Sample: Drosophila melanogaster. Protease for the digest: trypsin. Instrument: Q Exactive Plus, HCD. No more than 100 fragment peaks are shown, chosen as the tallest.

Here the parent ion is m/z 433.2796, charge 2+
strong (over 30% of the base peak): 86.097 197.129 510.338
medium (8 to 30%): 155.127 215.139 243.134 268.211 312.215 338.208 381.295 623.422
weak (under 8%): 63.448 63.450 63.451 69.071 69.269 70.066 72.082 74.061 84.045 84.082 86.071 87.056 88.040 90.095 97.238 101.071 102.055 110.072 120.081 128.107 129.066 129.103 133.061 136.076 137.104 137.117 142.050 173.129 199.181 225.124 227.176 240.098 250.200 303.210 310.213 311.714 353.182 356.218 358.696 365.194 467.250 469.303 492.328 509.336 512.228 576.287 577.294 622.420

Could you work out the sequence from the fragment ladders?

For the precursor at m/z 433.2796 in charge state 2+, the neutral mass is 864.545 Da.

y ions in order from the C-terminus, measured from water plus a proton (19.018):
y1 155.127: +136.109 = K(+8.01)
y2 268.211: +113.084 = L/I
y3 381.295: +113.084 = L/I
y4 510.338: +129.043 = E
y5 623.422: +113.084 = L/I
The whole peptide (MH+) lies 242.13 above the last y ion, matching a gap consistent with E + L/I, or K + N

b ladder, starting at 1.007 for a proton, read from the N-terminus:
b2 243.134: +242.127 = a gap consistent with E + L/I, or K + N
b3 356.218: +113.084 = L/I

Sequence with mass gaps: <gap 242.127>LELLK[Label:13C(6)15N(2)]. Leu and Ile weigh the same, so both are written L.

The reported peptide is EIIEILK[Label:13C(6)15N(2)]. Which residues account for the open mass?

242.127: EI, 242.127 by calculation
Peptide mass: 864.541 Da (calculated).

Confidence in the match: 0.99
Ions assigned: 155.127: y1, 268.211: y2, 381.295: y3, 510.338: y4, 623.422: y5, 312.215: y5²⁺, 243.134: b2, 356.218: b3, 137.117: y1-H2O, 250.200: y2-H2O, 492.328: y4-H2O, 303.210: y5-H2O²⁺, 225.124: b2-H2O, 338.208: b3-H2O, 467.250: b4-H2O, 102.055: a1, 215.139: a2, 199.181: int. II-CO, 227.176: int. II, 469.303: int. IIEI, 84.045: immonium E-H2O, 86.097: immonium L/I